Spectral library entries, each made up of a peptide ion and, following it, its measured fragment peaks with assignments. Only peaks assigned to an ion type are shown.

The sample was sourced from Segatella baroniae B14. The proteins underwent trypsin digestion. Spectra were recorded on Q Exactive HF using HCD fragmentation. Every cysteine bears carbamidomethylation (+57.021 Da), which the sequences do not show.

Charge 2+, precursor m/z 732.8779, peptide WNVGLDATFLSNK
120.081|17 (imm F)
129.102|23 (y1-18)
130.086|8 (y1-17)
147.113|13 (y1)
159.092|100 (imm W)
186.124|9 (int NV-28)
202.083|10 (int SN)
214.119|6 (int NV)
261.157|19 (y2)
271.140|5 (int NVG)
284.103|85 (b2-17)
301.129|94 (b2)
348.188|32 (y3)
383.170|9 (b3-17)
400.197|10 (b3)
440.193|11 (b4-17)
461.272|24 (y4)
553.279|6 (b5-17)
608.342|21 (y5)
668.305|6 (b6-17)
692.366|9 (y6-17)
709.390|20 (y6)
724.367|9 (prec-17^2)
780.427|25 (y7)
840.391|5 (b8-17)
895.452|42 (y8)
1008.535|17 (y9)
1047.545|5 (y10-18)
1048.549|5 (y10-18 13C)
1065.559|75 (y10)
1164.628|42 (y11)
1278.673|14 (y12)
How sure: 99%

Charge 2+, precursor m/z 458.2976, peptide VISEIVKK
72.081|50 (imm V)
84.081|5 (imm K-17)
86.097|70 (imm L/I)
129.103|16 (y1-18)
130.087|3 (y1-17)
147.113|6 (y1)
185.165|100 (a2)
189.087|1 (int SE-28)
201.123|2 (int IS)
213.160|21 (b2)
217.082|7 (int SE)
228.171|10 (int VK)
257.197|4 (y2-18)
275.208|16 (y2)
300.190|1 (b3)
312.156|1 (int ISE-18)
330.166|24 (int ISE)
352.221|3 (y6^2)
374.276|9 (y3)
399.757|1 (y7-18^2)
401.237|2 (a4)
408.764|5 (y7^2)
411.224|2 (b4-18)
429.235|11 (b4)
443.252|1 (int ISEI)
449.294|2 (prec-18^2)
487.361|7 (y4)
514.325|1 (a5)
542.324|1 (b5)
616.403|4 (y5)
685.426|2 (y6-18)
703.436|60 (y6)
816.520|8 (y7)
How sure: 99%

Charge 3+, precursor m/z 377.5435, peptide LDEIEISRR
84.045|3 (imm E-18)
86.097|100 (imm L/I)
88.040|1 (imm D)
102.055|4 (imm E)
112.087|5 (imm R-17)
175.119|21 (y1)
201.123|12 (a2)
215.139|10 (int EI-28)
217.082|7 (int DE-28)
225.123|2 (int EI-18)
229.118|7 (b2)
243.133|4 (int EI)
245.077|14 (int DE)
266.172|10 (y4^2)
321.686|2 (y5-18^2)
330.693|7 (y5^2)
358.160|4 (b3)
387.234|27 (y6^2)
401.225|7 (y3-17)
418.252|3 (y3)
442.751|16 (y7-18^2)
451.756|50 (y7^2)
486.265|2 (int EISR)
487.203|2 (int DEIE)
500.264|8 (y8-18^2)
509.269|98 (y8^2)
514.310|7 (y4-17)
531.337|3 (y4)
642.366|1 (y5-18)
643.352|11 (y5-17)
660.378|5 (y5)
756.436|3 (y6-17)
How sure: 99%

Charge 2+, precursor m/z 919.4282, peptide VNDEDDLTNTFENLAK
129.102|10 (y1-18)
147.113|12 (y1)
186.124|9 (a2)
197.092|13 (b2-17)
214.119|31 (b2)
218.150|21 (y2)
230.077|20 (int ND)
245.077|15 (int DE)
312.118|9 (b3-17)
329.145|32 (b3)
331.234|11 (y3)
342.093|9 (int DED-18)
359.120|14 (int NDE)
360.103|14 (int DED)
445.277|33 (y4)
458.188|8 (b4)
474.145|13 (int NDED)
475.130|14 (int DEDD)
573.215|8 (b5)
574.321|27 (y5)
670.228|7 (b6-18)
671.216|8 (b6-17)
688.237|10 (b6)
721.389|31 (y6)
822.436|31 (y7)
936.480|56 (y8)
1019.519|8 (y9-18)
1020.503|16 (y9-17)
1037.526|100 (y9)
1150.610|31 (y10)
1265.639|30 (y11)
1380.662|37 (y12)
1509.708|13 (y13)
1624.733|24 (y14)
How sure: 99%

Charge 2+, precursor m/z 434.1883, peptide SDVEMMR
72.081|100 (imm V)
84.045|2 (imm E-18)
88.040|2 (imm D)
102.056|2 (imm E)
104.053|8 (imm M)
112.087|2 (imm R-17)
158.093|5 (y1-17)
175.072|35 (a2)
175.119|27 (y1)
185.056|1 (b2-18)
187.108|14 (int DV-28)
201.124|11 (int VE-28)
203.066|43 (b2)
215.103|3 (int DV)
229.118|11 (int VE)
233.095|2 (int EM-28)
235.093|2 (int MM-28)
261.091|3 (int EM)
263.089|2 (int MM)
274.140|3 (a3)
284.124|3 (b3-18)
289.133|12 (y2-17)
302.134|6 (b3)
306.159|11 (y2)
333.159|2 (y5^2)
360.159|2 (int VEM)
420.173|5 (y3-17)
437.200|50 (y3)
548.232|10 (y4-18)
566.243|78 (y4)
648.287|1 (y5-17)
665.311|41 (y5)
780.339|6 (y6)
How sure: 99%